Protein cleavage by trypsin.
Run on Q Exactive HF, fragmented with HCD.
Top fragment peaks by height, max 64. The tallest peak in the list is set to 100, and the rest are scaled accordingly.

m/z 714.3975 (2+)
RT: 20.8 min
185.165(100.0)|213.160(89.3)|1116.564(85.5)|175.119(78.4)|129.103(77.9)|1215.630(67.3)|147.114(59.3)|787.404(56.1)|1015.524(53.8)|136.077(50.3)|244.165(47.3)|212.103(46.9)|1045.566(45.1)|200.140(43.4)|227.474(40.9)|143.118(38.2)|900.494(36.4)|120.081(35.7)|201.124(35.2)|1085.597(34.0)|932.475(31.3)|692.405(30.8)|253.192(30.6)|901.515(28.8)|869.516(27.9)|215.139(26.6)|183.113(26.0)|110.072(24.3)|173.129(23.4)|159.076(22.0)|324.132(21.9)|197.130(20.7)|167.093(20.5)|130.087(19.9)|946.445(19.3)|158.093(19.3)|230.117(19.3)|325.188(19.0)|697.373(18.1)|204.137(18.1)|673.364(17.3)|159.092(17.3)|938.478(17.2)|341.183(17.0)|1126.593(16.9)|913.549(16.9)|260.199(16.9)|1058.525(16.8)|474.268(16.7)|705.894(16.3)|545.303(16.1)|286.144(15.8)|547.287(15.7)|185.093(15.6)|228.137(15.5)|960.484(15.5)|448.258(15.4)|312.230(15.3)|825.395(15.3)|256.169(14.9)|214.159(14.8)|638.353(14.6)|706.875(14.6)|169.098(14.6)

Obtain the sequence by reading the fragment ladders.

The precursor, m/z 714.3975 with charge state 2+, has neutral mass 1426.780 Da.

Stepping through the y ions from the C-terminus, beginning from water plus a proton (19.018):
y1 175.119: +156.101 = R
y 474.268: +299.149 = possibly L/I + W
y 545.303: +71.035 = A
y 673.364: +128.061 = Q
y 787.404: +114.040 = N
y 900.494: +113.090 = L/I
y 1015.524: +115.030 = D
y 1116.564: +101.040 = T
y 1215.630: +99.066 = V
Final y -> MH+: 212.16 = possibly L/I + V

The b series goes from the N-terminus, and its starting value is a proton (1.007):
b2 213.160: +212.153 = possibly L/I + V
b3 312.230: +99.070 = V

These singly charged ions give only part of the sequence: (212.153 Da)VTDLNQA(299.149 Da)R. Mass does not tell L from I, so L stands for either.

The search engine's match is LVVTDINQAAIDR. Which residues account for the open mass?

LV weighs 212.152, for the gap of 212.153.
AID weighs 299.148, for the gap of 299.149.
The whole peptide comes to 1426.778 Da, against 1426.780 measured.

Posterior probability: 0.99
Labelled peaks: 158.093: y1-NH3, 175.119: y1, 185.165: a2, 213.160: b2, 312.230: b3, 474.268: y4, 545.303: y5, 673.364: y6, 705.894: parent-NH3++, 787.404: y7, 900.494: y8, 1015.524: y9, 1116.564: y10, 1215.630: y11